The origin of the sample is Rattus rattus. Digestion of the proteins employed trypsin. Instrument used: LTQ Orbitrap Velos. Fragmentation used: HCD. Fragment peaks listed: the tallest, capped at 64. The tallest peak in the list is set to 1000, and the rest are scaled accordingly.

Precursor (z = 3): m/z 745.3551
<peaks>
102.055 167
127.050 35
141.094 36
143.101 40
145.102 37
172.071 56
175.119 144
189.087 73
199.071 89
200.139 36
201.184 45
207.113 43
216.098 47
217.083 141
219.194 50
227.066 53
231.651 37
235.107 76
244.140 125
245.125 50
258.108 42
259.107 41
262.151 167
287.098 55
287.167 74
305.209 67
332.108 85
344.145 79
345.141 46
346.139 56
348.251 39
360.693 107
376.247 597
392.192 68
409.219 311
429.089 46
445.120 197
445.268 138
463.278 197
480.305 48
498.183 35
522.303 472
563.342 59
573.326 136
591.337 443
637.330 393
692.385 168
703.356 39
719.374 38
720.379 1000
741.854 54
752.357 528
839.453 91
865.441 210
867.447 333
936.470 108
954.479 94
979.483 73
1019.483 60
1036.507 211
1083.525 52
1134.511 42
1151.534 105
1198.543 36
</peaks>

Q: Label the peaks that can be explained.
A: 175.119 y1 | 262.151 y2 | 409.219 y3 | 522.303 y4 | 637.330 y5 | 752.357 y6 | 865.441 y7 | 979.483 y8 | 1036.507 y9 | 1151.534 y10 | 376.247 b1 | 463.278 b2 | 591.337 b3 | 720.379 b4 | 867.447 b5 | 954.479 b6 | 1083.525 b7 | 1198.543 b8 | 244.140 y2-H2O | 245.125 y2-NH3 | 392.192 y3-NH3 | 1019.483 y9-NH3 | 1134.511 y10-NH3 | 445.268 b2-H2O | 573.326 b3-H2O | 703.356 b4-NH3 | 936.470 b6-H2O | 348.251 a1 | 563.342 a3 | 692.385 a4 | 839.453 a5 | 172.071 internal GN | 189.087 internal SE-CO | 199.071 internal SE-H2O | 207.113 internal FS-CO | 216.098 internal SQ | 217.083 internal SE | 235.107 internal FS | 258.108 internal QE | 287.098 internal DGN | 332.108 internal SED | 344.145 internal LDD | 345.141 internal SQE | 102.055 immonium E | 305.209 cleaved tag

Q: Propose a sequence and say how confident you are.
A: (itraq8)-ASQEFSEDGNLDDIFSR (prob. 99%)

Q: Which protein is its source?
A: Zinc finger CCCH-type antiviral protein 1 (Zc3hav1, Q8K3Y6, Rattus norvegicus), residues 324 to 340 (shared; other genes: 1).